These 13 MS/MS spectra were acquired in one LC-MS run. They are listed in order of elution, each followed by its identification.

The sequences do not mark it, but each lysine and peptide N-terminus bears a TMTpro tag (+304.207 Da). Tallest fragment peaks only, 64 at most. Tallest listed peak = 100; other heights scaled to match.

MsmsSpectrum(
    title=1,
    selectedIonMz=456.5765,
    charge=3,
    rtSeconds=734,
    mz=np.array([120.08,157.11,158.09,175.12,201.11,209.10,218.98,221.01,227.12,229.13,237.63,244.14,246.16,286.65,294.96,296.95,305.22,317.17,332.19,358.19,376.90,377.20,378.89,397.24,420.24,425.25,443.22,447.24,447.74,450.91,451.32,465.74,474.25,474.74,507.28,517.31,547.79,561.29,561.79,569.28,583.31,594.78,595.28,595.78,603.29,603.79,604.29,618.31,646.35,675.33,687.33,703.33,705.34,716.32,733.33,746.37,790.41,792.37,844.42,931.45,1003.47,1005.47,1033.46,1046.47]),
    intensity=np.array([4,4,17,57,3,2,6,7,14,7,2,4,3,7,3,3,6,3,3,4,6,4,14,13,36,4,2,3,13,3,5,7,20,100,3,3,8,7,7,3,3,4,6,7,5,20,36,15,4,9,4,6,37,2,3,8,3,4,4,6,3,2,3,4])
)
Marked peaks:
175.12: y1
246.16: y2
377.20: y3
474.25: y4
237.63: y4(2+)
561.29: y5
618.31: y6
705.34: y7
474.74: y9(2+)
420.24: b1
507.28: b2
332.19: b3(2+)
447.74: b6(2+)
561.79: b8(2+)
157.11: y1-H2O
158.09: y1-NH3
229.13: y2-NH3
687.33: y7-H2O
844.42: y8-NH3
931.45: y9-NH3
465.74: y9-H2O(2+)
646.35: b3-NH3
790.41: b5-NH3
244.14: int. SR
305.22: tag ion
Proposed sequence: DSRSGSPMAR
Confidence in the match: near certain, 99%
Monoisotopic mass: 1366.6948 Da | Explained intensity: 60% | Protein match: Myelin basic protein (Mbp, P04370) | Location: 240-249

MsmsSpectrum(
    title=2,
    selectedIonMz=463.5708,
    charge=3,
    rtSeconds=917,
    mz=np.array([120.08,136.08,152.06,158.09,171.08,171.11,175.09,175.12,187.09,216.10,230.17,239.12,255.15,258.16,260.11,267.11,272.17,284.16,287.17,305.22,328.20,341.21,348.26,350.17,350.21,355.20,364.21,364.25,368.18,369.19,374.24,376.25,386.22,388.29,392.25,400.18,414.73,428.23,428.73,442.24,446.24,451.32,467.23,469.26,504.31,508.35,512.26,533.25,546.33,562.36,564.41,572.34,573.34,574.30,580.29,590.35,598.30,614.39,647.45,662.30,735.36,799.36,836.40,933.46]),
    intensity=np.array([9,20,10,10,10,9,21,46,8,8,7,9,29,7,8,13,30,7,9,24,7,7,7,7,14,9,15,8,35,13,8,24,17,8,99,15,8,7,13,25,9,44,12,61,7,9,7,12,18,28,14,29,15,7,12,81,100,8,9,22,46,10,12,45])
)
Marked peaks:
175.12: y1
272.17: y2
386.22: y3
533.25: y4
662.30: y5
799.36: y6
400.18: y6(2+)
392.25: b1
590.35: b3
364.21: b4(2+)
428.73: b5(2+)
158.09: y1-NH3
255.15: y2-NH3
369.19: y3-NH3
469.26: y4-CH4SO
598.30: y5-CH4SO
735.36: y6-CH4SO
368.18: y6-CH4SO(2+)
836.40: y7-CH4SO
933.46: y8-CH4SO
572.34: b3-H2O
355.20: b4-H2O(2+)
364.25: a1
562.36: a3
442.24: prec-CH4SO(3+)
305.22: tag ion
Proposed sequence: SPTHEM(+15.99)NPR
Confidence in the match: near certain, 99%
Monoisotopic mass: 1387.6839 Da | Explained intensity: 66% | Protein match: Opalin (Opalin, Q7M750) | Location: 90-98

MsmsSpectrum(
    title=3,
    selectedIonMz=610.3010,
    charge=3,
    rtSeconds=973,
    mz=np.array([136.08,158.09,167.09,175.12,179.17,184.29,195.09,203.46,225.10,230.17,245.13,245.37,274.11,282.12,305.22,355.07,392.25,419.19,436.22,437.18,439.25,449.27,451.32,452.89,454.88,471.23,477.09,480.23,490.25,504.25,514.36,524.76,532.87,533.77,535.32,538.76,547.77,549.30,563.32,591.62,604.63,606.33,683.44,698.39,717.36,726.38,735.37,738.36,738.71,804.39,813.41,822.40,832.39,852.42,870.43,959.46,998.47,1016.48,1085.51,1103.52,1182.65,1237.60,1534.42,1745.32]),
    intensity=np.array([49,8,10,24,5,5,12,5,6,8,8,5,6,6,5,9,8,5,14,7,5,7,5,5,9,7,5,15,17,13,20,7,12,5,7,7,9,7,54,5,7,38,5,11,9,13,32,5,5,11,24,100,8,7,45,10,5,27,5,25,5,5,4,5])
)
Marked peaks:
175.12: y1
436.22: y4
549.30: y5
606.33: y6
735.37: y7
822.40: y8
959.46: y9
480.23: y9(2+)
1016.48: y10
1103.52: y11
392.25: b1
449.27: b2
563.32: b3
726.38: b4
813.41: b5
870.43: b6
504.25: b7(2+)
547.77: b8(2+)
158.09: y1-NH3
245.13: y2-NH3
419.19: y4-NH3
717.36: y7-H2O
804.39: y8-H2O
471.23: y9-H2O(2+)
998.47: y10-H2O
1085.51: y11-H2O
852.42: b6-H2O
538.76: b8-H2O(2+)
535.32: a3
698.39: a4
604.63: prec-NH3(3+)
167.09: int. GH-CO
195.09: int. GH
225.10: int. HS
274.11: int. SEG
282.12: int. SGH
136.08: imm. Y
305.22: tag ion
Proposed sequence: SGNYSGHSEGISSSR
Confidence in the match: near certain, 99%
Monoisotopic mass: 1827.8672 Da | Explained intensity: 79% | Protein match: Rho GTPase-activating protein 21 (Arhgap21, Q6DFV3) | Location: 343-357

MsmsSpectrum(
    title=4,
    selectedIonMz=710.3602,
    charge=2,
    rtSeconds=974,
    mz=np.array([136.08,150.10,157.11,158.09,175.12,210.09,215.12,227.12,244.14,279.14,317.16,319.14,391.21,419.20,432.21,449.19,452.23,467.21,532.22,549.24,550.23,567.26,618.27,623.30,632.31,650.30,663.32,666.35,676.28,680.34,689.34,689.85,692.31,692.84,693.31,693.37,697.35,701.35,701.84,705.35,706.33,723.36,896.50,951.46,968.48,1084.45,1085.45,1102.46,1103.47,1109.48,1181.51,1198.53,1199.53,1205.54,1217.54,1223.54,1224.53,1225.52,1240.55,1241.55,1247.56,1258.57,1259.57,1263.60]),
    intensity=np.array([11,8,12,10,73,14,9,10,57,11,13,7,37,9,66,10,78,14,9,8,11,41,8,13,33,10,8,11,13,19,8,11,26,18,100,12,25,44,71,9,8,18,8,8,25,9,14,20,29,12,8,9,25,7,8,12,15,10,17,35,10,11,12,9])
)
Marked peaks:
175.12: y1
452.23: y4
567.26: y5
723.36: y6
697.35: b4
968.48: b6
623.30: b9(2+)
157.11: y1-H2O
158.09: y1-NH3
215.12: y2-NH3
549.24: y5-H2O
550.23: y5-NH3
705.35: y6-H2O
706.33: y6-NH3
951.46: b6-NH3
701.35: prec-H2O(2+)
701.84: prec-NH3(2+)
136.08: imm. Y
Proposed sequence: GYGDRDGYGR
Confidence in the match: very likely, 90%
Monoisotopic mass: 1418.6863 Da | Explained intensity: 37%

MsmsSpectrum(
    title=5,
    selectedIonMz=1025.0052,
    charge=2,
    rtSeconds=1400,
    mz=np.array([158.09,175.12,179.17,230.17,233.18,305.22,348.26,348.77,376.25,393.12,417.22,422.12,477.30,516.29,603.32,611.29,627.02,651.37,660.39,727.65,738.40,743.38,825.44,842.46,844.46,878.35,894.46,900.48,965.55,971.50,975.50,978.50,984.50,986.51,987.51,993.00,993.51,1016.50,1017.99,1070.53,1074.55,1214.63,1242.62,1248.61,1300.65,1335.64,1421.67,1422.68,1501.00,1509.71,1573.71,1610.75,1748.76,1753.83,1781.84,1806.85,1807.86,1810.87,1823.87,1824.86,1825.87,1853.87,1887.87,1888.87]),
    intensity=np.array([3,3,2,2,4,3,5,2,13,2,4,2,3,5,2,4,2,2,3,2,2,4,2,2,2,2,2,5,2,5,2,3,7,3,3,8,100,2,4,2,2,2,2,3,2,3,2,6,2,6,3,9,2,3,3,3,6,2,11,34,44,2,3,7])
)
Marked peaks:
175.12: y1
417.22: y4
516.29: y5
603.32: y6
376.25: b1
477.30: b2
651.37: b4
738.40: b5
825.44: b6
1242.62: b11
158.09: y1-NH3
743.38: y8-CH4SO
842.46: y9-CH4SO
986.51: y11-CH4SO
1421.67: y16-CH4SO
894.46: b7-H2O
348.26: a1
1214.63: a11
993.00: prec-CH4SO(2+)
305.22: tag ion
987.51: y11-CH4SO M+1
Proposed sequence: ATSSSSSSSGVGM(+15.99)SVGQGR
Confidence in the match: very likely, 90%
Monoisotopic mass: 2047.9765 Da | Explained intensity: 19% | Protein match: Lamin-B2 (Lmnb2, P21619) | Location: 395-413

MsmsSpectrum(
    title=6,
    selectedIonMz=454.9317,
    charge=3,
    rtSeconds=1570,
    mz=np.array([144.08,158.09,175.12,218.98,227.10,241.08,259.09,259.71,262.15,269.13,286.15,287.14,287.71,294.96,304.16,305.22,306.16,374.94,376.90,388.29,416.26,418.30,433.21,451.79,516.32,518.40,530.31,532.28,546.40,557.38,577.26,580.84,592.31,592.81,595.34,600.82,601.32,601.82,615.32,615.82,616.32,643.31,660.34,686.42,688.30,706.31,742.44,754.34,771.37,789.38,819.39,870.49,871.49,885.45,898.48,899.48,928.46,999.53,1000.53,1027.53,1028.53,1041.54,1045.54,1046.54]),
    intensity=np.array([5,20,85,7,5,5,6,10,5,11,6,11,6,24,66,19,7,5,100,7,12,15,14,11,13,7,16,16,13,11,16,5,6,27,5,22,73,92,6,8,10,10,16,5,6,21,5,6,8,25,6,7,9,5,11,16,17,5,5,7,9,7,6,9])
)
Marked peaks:
175.12: y1
304.16: y2
433.21: y3
532.28: y4
660.34: y5
789.38: y6
418.30: b1
287.71: b2(2+)
416.26: b4(2+)
530.31: b6(2+)
158.09: y1-NH3
286.15: y2-H2O
287.14: y2-NH3
643.31: y5-NH3
771.37: y6-H2O
928.46: y7-NH3
557.38: b2-NH3
686.42: b3-NH3
305.22: tag ion
Proposed sequence: LREQVEER
Confidence in the match: near certain, 99%
Monoisotopic mass: 1361.7588 Da | Explained intensity: 37% | Protein match: Nucleolar protein 56 (Nop56, Q9D6Z1) | Location: 397-404

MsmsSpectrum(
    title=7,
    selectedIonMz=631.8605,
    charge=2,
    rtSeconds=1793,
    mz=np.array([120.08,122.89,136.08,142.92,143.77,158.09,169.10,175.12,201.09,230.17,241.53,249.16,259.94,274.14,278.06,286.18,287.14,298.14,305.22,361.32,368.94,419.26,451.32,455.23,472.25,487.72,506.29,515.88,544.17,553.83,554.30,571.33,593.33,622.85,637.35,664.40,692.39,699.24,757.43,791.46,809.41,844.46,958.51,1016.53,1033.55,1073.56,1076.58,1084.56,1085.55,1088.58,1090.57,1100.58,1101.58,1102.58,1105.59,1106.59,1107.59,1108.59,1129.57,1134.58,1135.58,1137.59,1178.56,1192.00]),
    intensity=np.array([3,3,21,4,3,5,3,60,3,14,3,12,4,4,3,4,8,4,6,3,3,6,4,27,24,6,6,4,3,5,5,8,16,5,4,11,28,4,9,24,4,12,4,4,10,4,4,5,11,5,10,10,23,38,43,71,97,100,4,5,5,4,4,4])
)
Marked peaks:
175.12: y1
472.25: y4
571.33: y5
757.43: y7
844.46: y8
419.26: b1
506.29: b2
593.33: b3
692.39: b4
791.46: b5
158.09: y1-NH3
287.14: y2-NH3
455.23: y4-NH3
554.30: y5-NH3
664.40: a4
622.85: prec-H2O(2+)
274.14: int. SSV
286.18: int. SVV
298.14: int. PAE
305.22: tag ion
Proposed sequence: NSSVVPAER
Confidence in the match: near certain, 99%
Monoisotopic mass: 1261.6951 Da | Explained intensity: 32% | Protein match: Receptor-type tyrosine-protein phosphatase gamma (Ptprg, Q05909) | Location: 1178-1186

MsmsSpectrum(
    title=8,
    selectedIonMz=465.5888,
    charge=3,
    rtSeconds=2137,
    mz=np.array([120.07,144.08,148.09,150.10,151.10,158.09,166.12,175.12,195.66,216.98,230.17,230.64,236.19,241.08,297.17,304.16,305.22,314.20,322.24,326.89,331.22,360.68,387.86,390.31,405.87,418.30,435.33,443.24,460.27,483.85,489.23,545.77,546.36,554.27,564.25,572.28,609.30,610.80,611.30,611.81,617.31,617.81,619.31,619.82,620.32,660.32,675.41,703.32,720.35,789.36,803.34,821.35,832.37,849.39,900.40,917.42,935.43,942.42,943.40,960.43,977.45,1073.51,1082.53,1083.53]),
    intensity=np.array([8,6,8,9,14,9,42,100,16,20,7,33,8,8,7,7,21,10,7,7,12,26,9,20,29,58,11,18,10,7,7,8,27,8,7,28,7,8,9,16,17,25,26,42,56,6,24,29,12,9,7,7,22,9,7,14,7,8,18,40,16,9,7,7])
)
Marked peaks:
175.12: y1
331.22: y2
166.12: y2(2+)
460.27: y3
230.64: y3(2+)
720.35: y5
360.68: y5(2+)
849.39: y6
977.45: y7
489.23: y7(2+)
418.30: b1
546.36: b2
675.41: b3
158.09: y1-NH3
314.20: y2-NH3
443.24: y3-NH3
572.28: y4-NH3
703.32: y5-NH3
832.37: y6-NH3
960.43: y7-NH3
390.31: a1
305.22: tag ion
Proposed sequence: IQEMEERR
Confidence in the match: near certain, 99%
Monoisotopic mass: 1393.7308 Da | Explained intensity: 52% | Protein match: Formin-binding protein 1 (Fnbp1, Q80TY0) | Location: 216-223

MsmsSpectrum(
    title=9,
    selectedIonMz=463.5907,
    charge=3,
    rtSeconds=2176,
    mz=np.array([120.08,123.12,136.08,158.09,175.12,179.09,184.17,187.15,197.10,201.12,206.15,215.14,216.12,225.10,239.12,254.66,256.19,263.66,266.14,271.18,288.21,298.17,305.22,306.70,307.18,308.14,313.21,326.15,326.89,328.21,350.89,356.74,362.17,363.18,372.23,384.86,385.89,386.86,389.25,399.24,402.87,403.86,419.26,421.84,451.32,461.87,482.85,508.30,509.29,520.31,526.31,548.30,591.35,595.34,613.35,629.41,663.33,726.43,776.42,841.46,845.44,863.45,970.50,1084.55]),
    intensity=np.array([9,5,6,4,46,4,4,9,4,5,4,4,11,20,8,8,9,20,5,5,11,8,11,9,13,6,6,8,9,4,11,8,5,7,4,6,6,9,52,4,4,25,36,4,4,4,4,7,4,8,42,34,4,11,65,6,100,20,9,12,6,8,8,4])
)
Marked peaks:
175.12: y1
288.21: y2
389.25: y3
526.31: y4
263.66: y4(2+)
613.35: y5
307.18: y5(2+)
726.43: y6
841.46: y7
970.50: y8
419.26: b1
548.30: b2
663.33: b3
776.42: b4
863.45: b5
158.09: y1-NH3
271.18: y2-NH3
372.23: y3-NH3
508.30: y4-H2O
509.29: y4-NH3
254.66: y4-H2O(2+)
595.34: y5-H2O
298.17: y5-H2O(2+)
845.44: b5-H2O
520.31: a2
187.15: int. TL-CO
197.10: int. SH-CO
201.12: int. LS
215.14: int. TL
225.10: int. SH
239.12: int. HT
308.14: int. SHT-H2O
326.15: int. SHT
305.22: tag ion
Proposed sequence: NEDLSHTLR
Confidence in the match: near certain, 99%
Monoisotopic mass: 1387.7380 Da | Explained intensity: 76% | Protein match: Janus kinase and microtubule-interacting protein 3 (Jakmip3, Q5DTN8) | Location: 348-356

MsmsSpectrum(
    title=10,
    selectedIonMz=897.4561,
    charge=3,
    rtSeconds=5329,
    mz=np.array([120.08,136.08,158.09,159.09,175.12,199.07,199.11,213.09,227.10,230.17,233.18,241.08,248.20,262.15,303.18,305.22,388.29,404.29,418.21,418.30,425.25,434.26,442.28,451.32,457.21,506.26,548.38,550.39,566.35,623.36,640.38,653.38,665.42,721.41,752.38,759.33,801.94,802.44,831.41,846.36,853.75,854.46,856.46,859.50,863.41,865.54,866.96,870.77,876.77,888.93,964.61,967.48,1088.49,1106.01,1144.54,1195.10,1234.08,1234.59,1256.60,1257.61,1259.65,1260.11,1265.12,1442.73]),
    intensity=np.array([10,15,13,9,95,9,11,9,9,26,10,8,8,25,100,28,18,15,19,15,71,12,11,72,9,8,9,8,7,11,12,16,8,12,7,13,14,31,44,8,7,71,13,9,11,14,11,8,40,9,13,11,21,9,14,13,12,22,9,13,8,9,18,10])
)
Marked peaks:
175.12: y1
303.18: y2
418.21: y3
759.33: y6
846.36: y7
1088.49: y9
404.29: b1
859.50: b8
801.94: b14(2+)
158.09: y1-NH3
120.08: imm. F
305.22: tag ion
Proposed sequence: VGAGAGAAPFREVDEISPEDDQR
Confidence in the match: very likely, 90%
Monoisotopic mass: 2689.3268 Da | Explained intensity: 28% | Protein match: RNA-binding protein 15 (Rbm15, Q0VBL3) | Location: 348-370

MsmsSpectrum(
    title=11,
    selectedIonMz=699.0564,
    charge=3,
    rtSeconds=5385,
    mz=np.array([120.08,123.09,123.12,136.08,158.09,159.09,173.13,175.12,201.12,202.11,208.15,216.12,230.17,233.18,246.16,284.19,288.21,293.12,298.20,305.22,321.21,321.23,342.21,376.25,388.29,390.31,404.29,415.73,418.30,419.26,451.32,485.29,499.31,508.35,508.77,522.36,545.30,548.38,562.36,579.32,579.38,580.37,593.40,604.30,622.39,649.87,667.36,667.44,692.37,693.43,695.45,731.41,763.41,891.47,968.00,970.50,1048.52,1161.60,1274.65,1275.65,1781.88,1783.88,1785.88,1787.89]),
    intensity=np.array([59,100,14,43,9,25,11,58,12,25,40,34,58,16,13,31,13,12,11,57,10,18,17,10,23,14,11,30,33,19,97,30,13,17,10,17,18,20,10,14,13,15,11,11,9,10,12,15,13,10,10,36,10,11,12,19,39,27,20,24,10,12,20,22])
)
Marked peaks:
451.32: y1
579.38: y2
693.43: y3
418.30: b1
342.21: b3(2+)
415.73: b4(2+)
508.77: b5(2+)
562.36: y2-NH3
390.31: a1
159.09: imm. W
305.22: tag ion
Proposed sequence: LHQM(+15.99)WLSWNQK
Confidence in the match: near certain, 99%
Monoisotopic mass: 2094.1330 Da | Explained intensity: 22% | Protein match: Perilipin-3 (Plin3, Q9DBG5) | Location: 301-311

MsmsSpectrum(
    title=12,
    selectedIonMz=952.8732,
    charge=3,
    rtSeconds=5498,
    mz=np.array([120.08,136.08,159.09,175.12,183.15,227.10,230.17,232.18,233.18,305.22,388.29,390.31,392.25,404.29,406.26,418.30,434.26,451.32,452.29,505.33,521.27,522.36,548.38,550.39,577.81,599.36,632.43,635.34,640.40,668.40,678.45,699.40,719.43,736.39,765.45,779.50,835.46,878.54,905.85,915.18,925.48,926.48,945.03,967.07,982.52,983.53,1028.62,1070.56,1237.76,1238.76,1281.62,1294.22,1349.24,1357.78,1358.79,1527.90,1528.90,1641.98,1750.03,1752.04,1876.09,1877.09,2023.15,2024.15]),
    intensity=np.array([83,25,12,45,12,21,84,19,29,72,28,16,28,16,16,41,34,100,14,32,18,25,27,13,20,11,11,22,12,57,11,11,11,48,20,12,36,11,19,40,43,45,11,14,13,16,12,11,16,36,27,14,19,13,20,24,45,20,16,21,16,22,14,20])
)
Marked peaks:
925.48: y9
1357.78: y10
1527.90: y12
434.26: b1
635.34: b3
736.39: b4
835.46: b5
982.52: b6
227.10: y2-H2O
406.26: a1
120.08: imm. F
305.22: tag ion
926.48: y9 M+1
983.53: b6 M+1
1358.79: y10 M+1
1528.90: y12 M+1
Proposed sequence: ESNTVFSFLGLKPRPASTAEP
Confidence in the match: very likely, 90%
Monoisotopic mass: 2855.5678 Da | Explained intensity: 33% | Protein match: SH3 domain-binding glutamic acid-rich-like protein 2 (Sh3bgrl2, Q8BG73) | Location: 87-107

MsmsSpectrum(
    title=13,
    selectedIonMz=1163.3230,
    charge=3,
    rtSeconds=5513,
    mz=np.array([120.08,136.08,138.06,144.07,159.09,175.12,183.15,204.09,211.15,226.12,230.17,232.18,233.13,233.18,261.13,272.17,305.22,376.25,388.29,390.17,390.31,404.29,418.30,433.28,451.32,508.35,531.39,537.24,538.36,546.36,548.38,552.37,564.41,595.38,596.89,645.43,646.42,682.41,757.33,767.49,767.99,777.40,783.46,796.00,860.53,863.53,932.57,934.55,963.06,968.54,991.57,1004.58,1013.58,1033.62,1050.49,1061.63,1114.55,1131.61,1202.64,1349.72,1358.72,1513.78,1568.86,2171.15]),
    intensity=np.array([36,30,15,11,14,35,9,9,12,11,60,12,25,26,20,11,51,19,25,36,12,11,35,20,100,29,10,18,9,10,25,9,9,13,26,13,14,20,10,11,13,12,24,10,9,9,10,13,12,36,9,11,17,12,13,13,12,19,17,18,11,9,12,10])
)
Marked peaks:
451.32: y1
508.35: y2
595.38: y3
682.41: y4
783.46: y5
968.54: y7
1131.61: y8
1202.64: y9
1349.72: y10
433.28: b1
546.36: b2
645.43: b3
596.89: b5(2+)
646.42: b6(2+)
767.49: b8(2+)
796.00: b9(2+)
934.55: b11(2+)
963.06: b12(2+)
1013.58: b13(2+)
1004.58: b13-H2O(2+)
120.08: imm. F
136.08: imm. Y
305.22: tag ion
767.99: b8(2+) M+1
Proposed sequence: QIVKDVLEGYNGTIFAYGQTSSGK
Confidence in the match: near certain, 99%
Monoisotopic mass: 3486.9180 Da | Explained intensity: 47%

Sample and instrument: The biological source of the sample is Mus musculus. Experimental condition: run type: fraction series; material: cerebellum; fraction: 42. Digestion was done with trypsin. Acquisition details: instrument Orbitrap Exploris 480, fragmentation HCD.